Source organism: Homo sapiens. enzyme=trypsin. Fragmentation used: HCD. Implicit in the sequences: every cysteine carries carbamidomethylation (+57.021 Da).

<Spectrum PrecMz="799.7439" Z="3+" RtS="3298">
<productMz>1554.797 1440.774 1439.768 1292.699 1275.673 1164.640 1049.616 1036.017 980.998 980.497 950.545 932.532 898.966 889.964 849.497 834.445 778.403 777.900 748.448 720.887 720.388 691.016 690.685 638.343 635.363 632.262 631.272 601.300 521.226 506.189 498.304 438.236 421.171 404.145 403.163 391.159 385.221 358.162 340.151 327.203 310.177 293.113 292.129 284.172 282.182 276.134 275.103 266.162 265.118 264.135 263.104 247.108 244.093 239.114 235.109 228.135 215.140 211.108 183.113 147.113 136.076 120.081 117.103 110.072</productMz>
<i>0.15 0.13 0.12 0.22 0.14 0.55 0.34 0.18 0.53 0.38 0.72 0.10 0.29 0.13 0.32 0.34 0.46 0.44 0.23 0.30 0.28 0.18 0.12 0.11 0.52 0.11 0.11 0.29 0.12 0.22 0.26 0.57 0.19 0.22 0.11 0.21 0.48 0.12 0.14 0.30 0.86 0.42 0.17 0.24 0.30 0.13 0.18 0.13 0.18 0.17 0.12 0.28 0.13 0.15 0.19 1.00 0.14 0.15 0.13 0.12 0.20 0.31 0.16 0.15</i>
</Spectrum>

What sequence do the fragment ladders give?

A neutral mass of 2396.210 Da follows from the precursor at m/z 799.7439 with charge 3+.

y series, read from the C-terminus, starting from water plus a proton (19.018):
y1 147.113: +128.095 = K
y2 284.172: +137.059 = H
y3 385.221: +101.049 = T
y4 498.304: +113.083 = L/I
y5 635.363: +137.059 = H
y6 748.448: +113.085 = L/I
y7 849.497: +101.049 = T
y8 950.545: +101.048 = T
y9 1049.616: +99.071 = V
y10 1164.640: +115.024 = D
y11 1292.699: +128.059 = Q
y12 1439.768: +147.069 = F
y13 1554.797: +115.029 = D
Delta (MH+ - last y): 842.42 = a stretch of undetermined residues

b ladder as read from the N-terminus, with a proton (1.007) as the base:
b(n) 211.108: +210.101 = a stretch of undetermined residues
b(n) 310.177: +99.069 = V
b(n) 438.236: +128.059 = Q
b(n) 601.300: +163.064 = Y

The complement of y 1554.797 lies 242.13 from b 601.300: a gap, perhaps E + L/I, or K + N

These singly charged ions give only part of the sequence: [210.101 Da]VQY[242.13 Da]DFQDVTTLHLTHK. Each L may be isoleucine.

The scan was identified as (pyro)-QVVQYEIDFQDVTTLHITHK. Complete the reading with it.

210.101 Da is (pyro)-QV, whose residues add up to 210.100.
242.13 Da is EI, whose residues add up to 242.127.
Calculated mass 2396.201 Da; observed 2396.210 Da.

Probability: 0.99
Fragment assignments:
110.072  imm(H)
120.081  imm(F)
136.076  imm(Y)
147.113  y1
183.113  a2
211.108  b2
215.140  int. TL
228.135  int. VQ
235.109  int. DF-CO
239.114  int. TH
244.093  int. QD
263.104  int. DF
264.135  int. QY-CO
265.118  int. YE-CO
266.162  y2-H2O
275.103  int. YE-H2O
276.134  int. FQ
282.182  a3
284.172  y2
292.129  int. QY
293.113  int. YE
310.177  b3
327.203  int. VVQ
340.151  int. EID-H2O
358.162  int. EID
385.221  y3
391.159  int. DFQ
403.163  int. QYE-H2O
421.171  int. QYE
438.236  b4
498.304  y4
506.189  int. DFQD
521.226  int. YEID
601.300  b5
635.363  y5
638.343  y11-NH3(2+)
720.388  y12(2+)
720.887  y12(2+) iso1
748.448  y6
777.900  y13(2+)
778.403  y13(2+) iso1
834.445  y14(2+)
849.497  y7
889.964  y15-H2O(2+)
898.966  y15(2+)
932.532  y8-H2O
950.545  y8
980.497  y16(2+)
980.998  y16(2+) iso1
1036.017  y17-NH3(2+)
1049.616  y9
1164.640  y10
1275.673  y11-NH3
1292.699  y11
1439.768  y12
1440.774  y12 iso1
1554.797  y13